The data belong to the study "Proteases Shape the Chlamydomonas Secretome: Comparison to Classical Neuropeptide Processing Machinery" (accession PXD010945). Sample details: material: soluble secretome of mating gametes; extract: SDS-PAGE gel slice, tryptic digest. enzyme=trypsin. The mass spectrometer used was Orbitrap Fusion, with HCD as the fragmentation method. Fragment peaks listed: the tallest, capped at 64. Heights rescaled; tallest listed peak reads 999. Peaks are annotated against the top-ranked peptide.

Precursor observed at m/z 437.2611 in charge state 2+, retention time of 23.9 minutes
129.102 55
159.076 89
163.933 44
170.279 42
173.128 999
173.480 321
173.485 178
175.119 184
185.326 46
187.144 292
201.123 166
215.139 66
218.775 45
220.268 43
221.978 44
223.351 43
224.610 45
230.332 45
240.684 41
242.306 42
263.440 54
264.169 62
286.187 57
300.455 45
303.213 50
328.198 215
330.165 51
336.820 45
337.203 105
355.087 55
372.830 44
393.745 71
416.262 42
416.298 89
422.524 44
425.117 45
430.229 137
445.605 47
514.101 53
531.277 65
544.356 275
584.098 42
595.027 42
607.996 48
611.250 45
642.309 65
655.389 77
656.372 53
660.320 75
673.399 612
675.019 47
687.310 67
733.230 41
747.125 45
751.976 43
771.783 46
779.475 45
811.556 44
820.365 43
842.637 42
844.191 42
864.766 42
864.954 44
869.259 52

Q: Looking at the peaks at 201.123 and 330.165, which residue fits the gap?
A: A difference of 129.042 is observed; it matches glutamate (E), residue mass 129.043.

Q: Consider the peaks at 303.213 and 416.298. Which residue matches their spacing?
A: The spacing comes out at 113.085. That corresponds to leucine or isoleucine (L/I), residue mass 113.084.

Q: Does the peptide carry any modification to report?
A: None to report.

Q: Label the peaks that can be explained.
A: 175.119 (y1), 303.213 (y2), 416.298 (y3), 544.356 (y4), 673.399 (y5), 337.203 (y5^2), 393.745 (y6^2), 201.123 (b2), 330.165 (b3), 286.187 (y2-NH3), 264.169 (y4-NH3^2), 655.389 (y5-H2O), 656.372 (y5-NH3), 328.198 (y5-H2O^2), 173.128 (a2)

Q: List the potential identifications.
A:
1. SLEQIKR (confidence 99%)